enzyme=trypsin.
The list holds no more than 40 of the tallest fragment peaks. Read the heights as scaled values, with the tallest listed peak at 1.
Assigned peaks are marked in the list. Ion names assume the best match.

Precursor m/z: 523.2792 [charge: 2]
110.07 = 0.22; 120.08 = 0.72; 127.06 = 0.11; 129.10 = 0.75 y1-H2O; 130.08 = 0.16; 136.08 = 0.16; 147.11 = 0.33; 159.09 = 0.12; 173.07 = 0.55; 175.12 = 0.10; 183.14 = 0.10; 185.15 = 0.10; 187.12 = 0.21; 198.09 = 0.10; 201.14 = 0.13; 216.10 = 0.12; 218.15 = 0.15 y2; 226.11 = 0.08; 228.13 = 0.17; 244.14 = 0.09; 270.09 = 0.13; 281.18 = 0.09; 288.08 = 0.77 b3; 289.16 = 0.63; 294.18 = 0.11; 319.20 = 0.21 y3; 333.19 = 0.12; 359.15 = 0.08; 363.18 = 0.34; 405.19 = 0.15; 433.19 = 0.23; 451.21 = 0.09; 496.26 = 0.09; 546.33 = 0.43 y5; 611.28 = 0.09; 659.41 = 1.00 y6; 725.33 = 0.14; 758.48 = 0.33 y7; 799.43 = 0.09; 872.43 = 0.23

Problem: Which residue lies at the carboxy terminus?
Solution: Lysine (K)

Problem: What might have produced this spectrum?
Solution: DGDVLNLTAK
Match confidence: 99%
Also possible: nothing close

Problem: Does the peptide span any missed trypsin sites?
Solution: Zero.